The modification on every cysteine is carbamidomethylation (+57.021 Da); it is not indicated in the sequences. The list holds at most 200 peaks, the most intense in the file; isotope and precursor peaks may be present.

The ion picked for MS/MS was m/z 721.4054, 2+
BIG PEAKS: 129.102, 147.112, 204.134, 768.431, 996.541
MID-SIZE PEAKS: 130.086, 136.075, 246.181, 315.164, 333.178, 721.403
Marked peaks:
- y1, 147.112
- y2, 204.134
- y3, 333.178
- b7, 768.431
- b9, 996.541
- y1-H2O, 129.102
- y1-NH3, 130.086
- y3-H2O, 315.164
- precursor(2+), 721.403
Likeliest peptide: RANALLELDIEGK
P(correct): 90%
Other possibilities: n/a
Monoisotopic mass: 1440.7936 Da
Error: +1.8 ppm
Backbone bonds with an ion: 5 of 12
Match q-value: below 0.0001
Measured neutral mass: 1440.796 Da

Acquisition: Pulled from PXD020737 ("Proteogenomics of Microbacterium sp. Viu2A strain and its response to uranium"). The origin of the sample is Microbacterium sp. Sample conditions: strain: Viu2A. Enzyme: trypsin. Instrument: Q Exactive HF.